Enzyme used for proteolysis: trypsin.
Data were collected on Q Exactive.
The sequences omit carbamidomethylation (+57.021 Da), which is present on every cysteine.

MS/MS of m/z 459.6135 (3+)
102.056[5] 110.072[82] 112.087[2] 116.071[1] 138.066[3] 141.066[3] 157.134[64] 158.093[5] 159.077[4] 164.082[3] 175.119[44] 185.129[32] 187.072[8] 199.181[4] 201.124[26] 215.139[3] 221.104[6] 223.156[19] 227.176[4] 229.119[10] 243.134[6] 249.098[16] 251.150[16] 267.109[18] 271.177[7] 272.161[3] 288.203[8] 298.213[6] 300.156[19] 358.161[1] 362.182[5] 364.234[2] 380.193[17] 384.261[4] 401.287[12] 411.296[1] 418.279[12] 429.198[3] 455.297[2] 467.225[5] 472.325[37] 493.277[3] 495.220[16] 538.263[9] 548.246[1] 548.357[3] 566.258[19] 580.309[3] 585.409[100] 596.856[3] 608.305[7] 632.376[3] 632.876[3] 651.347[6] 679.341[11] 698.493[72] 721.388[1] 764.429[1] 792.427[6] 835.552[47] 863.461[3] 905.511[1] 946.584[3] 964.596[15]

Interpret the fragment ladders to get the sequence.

At charge 3+, a precursor m/z of 459.6135 gives a neutral mass of 1375.819 Da.

y series, reading in from the C-terminus, initial value water plus a proton (19.018):
y1 175.119: +156.101 = R
y2 288.203: +113.084 = L/I
y3 401.287: +113.084 = L/I
y4 472.325: +71.038 = A
y5 585.409: +113.084 = L/I
y6 698.493: +113.084 = L/I
y7 835.552: +137.059 = H
y8 964.596: +129.044 = E
Beyond the last y ion, up to the whole peptide (MH+): 412.23 = a gap, left open

In the b series, reading runs from the N-terminus and begins at a proton (1.007):
b2 185.129: +184.122 = a gap that may be A + L/I (this step gives no order)
b3 300.156: +115.027 = D
b ion 679.341: +379.185 = a gap, left open
b ion 792.427: +113.086 = L/I
b ion 905.511: +113.084 = L/I

Given the precursor mass, the b ion at 300.156 and the y ion at 964.596 break bonds that are 113.08 apart: L/I

Combined: {184.122}DLEHLLALLR. These steps give only the mass of each gap. Read L as L or I.

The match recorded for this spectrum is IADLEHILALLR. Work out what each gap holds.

Gap 184.122 -> IA (184.121)
The peptide's calculated mass is 1375.819 Da.

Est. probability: 99%
Ions assigned:
585.409	y5
110.072	imm(H)
698.493	y6
157.134	a2
835.552	y7
175.119	y1
472.325	y4
185.129	b2
201.124	int(DL-CO)
300.156	b3
223.156	int(HI-CO)
267.109	int(EH)
380.193	int(LEH)
251.150	int(HI)
495.220	int(DLEH)
249.098	int(EH-H2O)
964.596	y8
401.287	y3
418.279	y7(2+)
679.341	b6
229.119	int(DL)
288.203	y2
187.072	int(AD)
271.177	y2-NH3
243.134	int(LE)
651.347	a6
298.213	int(ILA)
792.427	b7
158.093	y1-NH3
102.056	imm(E)
362.182	int(LEH-H2O)
384.261	y3-NH3
159.077	int(AD-CO)
227.176	int(IL)
199.181	int(IL-CO)
632.876	y11(2+) M+1
946.584	y8-H2O
596.856	y10(2+)
215.139	int(LE-CO)
429.198	int(ADLE)
632.376	y11(2+)
272.161	a3
493.277	int(LEHI)
455.297	y4-NH3
112.087	imm(R-NH3)
364.234	int(HIL)
905.511	b8
358.161	int(DLE)
411.296	int(ILAL)
764.429	a7